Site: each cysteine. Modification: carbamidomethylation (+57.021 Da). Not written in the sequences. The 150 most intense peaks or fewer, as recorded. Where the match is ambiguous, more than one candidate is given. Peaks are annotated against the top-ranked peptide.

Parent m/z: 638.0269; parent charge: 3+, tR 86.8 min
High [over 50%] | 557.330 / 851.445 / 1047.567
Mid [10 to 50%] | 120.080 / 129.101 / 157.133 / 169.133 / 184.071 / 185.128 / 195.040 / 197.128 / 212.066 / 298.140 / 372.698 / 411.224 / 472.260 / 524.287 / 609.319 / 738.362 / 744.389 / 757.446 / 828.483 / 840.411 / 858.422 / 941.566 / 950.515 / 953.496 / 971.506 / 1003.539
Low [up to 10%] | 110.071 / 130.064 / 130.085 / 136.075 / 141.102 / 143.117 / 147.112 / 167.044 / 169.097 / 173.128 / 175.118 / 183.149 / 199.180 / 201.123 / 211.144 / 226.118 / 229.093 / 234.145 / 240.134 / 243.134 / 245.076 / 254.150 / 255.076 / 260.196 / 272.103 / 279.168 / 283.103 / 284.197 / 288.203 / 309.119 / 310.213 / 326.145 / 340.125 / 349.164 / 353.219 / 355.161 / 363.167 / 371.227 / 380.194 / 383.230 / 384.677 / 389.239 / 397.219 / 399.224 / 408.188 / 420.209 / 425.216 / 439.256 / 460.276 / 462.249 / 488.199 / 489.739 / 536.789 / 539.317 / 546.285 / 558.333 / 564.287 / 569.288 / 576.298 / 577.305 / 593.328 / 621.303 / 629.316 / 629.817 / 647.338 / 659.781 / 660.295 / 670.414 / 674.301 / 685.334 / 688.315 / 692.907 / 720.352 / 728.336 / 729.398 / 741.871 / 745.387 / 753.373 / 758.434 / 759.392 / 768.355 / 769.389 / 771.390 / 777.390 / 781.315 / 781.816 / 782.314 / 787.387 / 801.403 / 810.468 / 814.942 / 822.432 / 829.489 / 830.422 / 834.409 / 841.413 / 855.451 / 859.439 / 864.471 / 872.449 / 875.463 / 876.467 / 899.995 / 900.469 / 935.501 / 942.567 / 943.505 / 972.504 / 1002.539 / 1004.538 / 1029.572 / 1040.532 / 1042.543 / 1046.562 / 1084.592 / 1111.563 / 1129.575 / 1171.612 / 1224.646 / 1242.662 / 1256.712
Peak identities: 147.112 [y1 +K]; 260.196 [y2 +L]; 389.239 [y3 +E]; 460.276 [y4 +A]; 557.330 [y5 +P]; 279.168 [y5^2+]; 670.414 [y6 +I]; 757.446 [y7 +S]; 828.483 [y8 +A]; 941.566 [y9 +L]; 1256.712 [y12 +DSI]; 692.907 [y13^2+ +K]; 814.942 [y15^2+ +DE]; 864.471 [y16^2+ +V]; 899.995 [y17^2+ +A]; 185.128 [b2 +IA]; 284.197 [b3 +V]; 399.224 [b4 +D]; 771.390 [b7 +EKD]; 858.422 [b8 +S]; 971.506 [b9 +I]; 1084.592 [b10 +L]; 1242.662 [b12 +AS]; 129.101 [y1-H2O]; 130.085 [y1-NH3]; 371.227 [y3-H2O]; 539.317 [y5-H2O]; 810.468 [y8-H2O]; 753.373 [b7-H2O]; 840.411 [b8-H2O]; 953.496 [b9-H2O]; 1224.646 [b12-H2O]; 157.133 [a2]; 830.422 [a8]; 943.505 [a9]; 298.140 [internal PAE]; 411.224 [internal IPAE]; 488.199 [internal DEKD]; 558.333 [y5 isotope]; 829.489 [y8 isotope]; 841.413 [b8-H2O isotope]; 942.567 [y9 isotope]; 972.504 [b9 isotope]
ID: IAVDEKDSILASIPAELK
Match confidence: 0.99
Modifications: none
Explained intensity: 38%
Bond coverage: 17 of 17
Source protein: Cytochrome P450 monooxygenase 37 (KIW84_044339, A0A9D5AVA3)
Organism: Pisum sativum
Residues whose order the peaks leave open: none

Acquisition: Taxon: Lathyrus oleraceus. The sample: material: chloroplast membrane fraction; extract: sucrose gradient membrane fraction, in-gel tryptic digest. The sample was digested using trypsin. The measurements were made on Orbitrap Eclipse.